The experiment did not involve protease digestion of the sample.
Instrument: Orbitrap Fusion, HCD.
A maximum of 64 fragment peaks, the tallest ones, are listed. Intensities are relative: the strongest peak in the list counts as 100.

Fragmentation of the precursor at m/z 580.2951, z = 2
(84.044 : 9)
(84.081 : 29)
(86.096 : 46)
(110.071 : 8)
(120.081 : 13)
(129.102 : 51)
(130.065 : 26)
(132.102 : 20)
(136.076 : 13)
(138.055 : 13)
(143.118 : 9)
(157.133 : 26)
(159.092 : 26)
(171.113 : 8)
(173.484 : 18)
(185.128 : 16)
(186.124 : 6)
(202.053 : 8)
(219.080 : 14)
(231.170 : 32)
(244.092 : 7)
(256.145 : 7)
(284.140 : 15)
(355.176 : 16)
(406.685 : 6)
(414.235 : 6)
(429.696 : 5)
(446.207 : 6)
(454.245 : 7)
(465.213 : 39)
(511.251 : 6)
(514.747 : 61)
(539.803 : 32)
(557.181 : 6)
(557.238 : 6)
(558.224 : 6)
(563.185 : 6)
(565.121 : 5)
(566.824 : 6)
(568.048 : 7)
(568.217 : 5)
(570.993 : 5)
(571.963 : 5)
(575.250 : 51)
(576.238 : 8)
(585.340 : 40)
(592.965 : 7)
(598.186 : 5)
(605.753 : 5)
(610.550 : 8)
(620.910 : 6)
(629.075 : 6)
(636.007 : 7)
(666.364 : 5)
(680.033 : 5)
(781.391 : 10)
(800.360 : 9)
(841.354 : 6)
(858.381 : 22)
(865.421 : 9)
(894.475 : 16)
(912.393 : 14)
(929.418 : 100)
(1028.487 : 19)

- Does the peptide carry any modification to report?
  Yes. Present: oxidation on M2.

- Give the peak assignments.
  132.102  y1
231.170  y2
585.340  y5
219.080  b2
446.207  b4
575.250  b5
858.381  b7
929.418  b8
1028.487  b9
511.251  b5-CH4SO
557.238  b5-H2O
558.224  b5-NH3
841.354  b7-NH3
865.421  b8-CH4SO
912.393  b8-NH3
355.176  int(PWA)
454.245  int(PWAV)
84.044  immonium E-H2O
86.096  immonium L/I
159.092  immonium W

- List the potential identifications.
  AM[Oxidation]LNEPWAVL - 99%

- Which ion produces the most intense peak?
  The ion b8 gives the peak at m/z 929.418; it corresponds to the first 8 residues (AMLNEPWA), charge 1+.

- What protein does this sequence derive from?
  E3 ubiquitin-protein ligase RNF31 (RNF31, Q96EP0), residues 310 to 319.

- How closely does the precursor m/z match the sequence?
  The calculated m/z is 580.2944, so the error is +1.1 ppm.

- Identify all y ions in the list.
  y1, y2 and y5.